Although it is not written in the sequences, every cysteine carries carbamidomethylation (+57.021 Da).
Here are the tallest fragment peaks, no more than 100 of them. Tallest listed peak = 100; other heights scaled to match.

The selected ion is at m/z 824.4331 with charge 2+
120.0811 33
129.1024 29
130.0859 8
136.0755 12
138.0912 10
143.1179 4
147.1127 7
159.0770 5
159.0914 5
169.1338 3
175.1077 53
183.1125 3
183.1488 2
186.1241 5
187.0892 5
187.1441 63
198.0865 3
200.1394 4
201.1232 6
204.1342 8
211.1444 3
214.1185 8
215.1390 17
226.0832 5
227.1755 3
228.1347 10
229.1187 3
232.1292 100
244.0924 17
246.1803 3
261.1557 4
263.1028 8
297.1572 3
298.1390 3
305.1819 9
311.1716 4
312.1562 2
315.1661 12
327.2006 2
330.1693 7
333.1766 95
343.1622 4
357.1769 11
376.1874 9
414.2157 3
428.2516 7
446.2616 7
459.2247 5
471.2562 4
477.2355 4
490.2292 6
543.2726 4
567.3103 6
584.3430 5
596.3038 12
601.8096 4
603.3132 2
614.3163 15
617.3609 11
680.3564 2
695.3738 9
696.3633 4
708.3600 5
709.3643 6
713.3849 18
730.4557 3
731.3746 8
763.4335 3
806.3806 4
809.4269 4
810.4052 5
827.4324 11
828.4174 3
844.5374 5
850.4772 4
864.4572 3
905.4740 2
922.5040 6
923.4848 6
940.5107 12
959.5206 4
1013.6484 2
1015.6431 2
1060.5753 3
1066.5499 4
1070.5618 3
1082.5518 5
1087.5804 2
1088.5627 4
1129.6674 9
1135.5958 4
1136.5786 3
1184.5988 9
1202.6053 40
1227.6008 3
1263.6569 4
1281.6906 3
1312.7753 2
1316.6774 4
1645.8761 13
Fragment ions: 232.1292 (y2); 333.1766 (y3); 187.1441 (int IT-CO); 175.1077 (y1); 1202.6053 (b10); 120.0811 (imm F); 713.3849 (b6); 215.1390 (int IT); 244.0924 (b2); 614.3163 (b5); 940.5107 (b8); 315.1661 (y3-H2O); 596.3038 (b5-H2O); 827.4324 (b7); 357.1769 (b3); 228.1347 (int NI); 695.3738 (b6-H2O); 1184.5988 (b10-H2O); 376.1874 (int IFD); 214.1185 (y2-H2O); 263.1028 (int FD); 428.2516 (y4-H2O); 330.1693 (int DIT); 446.2616 (y4); 923.4848 (b8-NH3); 922.5040 (b8-H2O); 201.1232 (int EV-CO); 490.2292 (int NIFD); 159.0770 (int TG); 810.4052 (b7-NH3); 226.0832 (b2-H2O); 708.3600 (y6); 601.8096 (b10²⁺); 471.2562 (int KEVN); 200.1394 (int NI-CO); 543.2726 (y5-H2O); 343.1622 (int EVN); 477.2355 (int FDIT); 696.3633 (b6-NH3); 1070.5618 (b9-NH3); 414.2157 (b7²⁺); 229.1187 (int EV); 327.2006 (int VNI); 1087.5804 (b9); 312.1562 (int DIT-H2O)
Top candidate: ENIKEVNIFDITGK[+27.9949] - weak; or ENIKEVNIFDIT[+27.9949]GK - very weak
Positional isomers that this scan does not fully resolve.
Protein: T9SS sorting signal type C domain-containing protein (SAMN05444388_1341, A0A1M5WDX0) | Protein positions: 405-418 | Measured neutral mass: 1646.852 Da

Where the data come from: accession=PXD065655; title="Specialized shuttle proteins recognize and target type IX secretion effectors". Sample: Flavobacterium johnsoniae. Proteins were digested with trypsin. Run on Q Exactive Plus. The software merged each recognised isotope cluster into one peak at charge 1.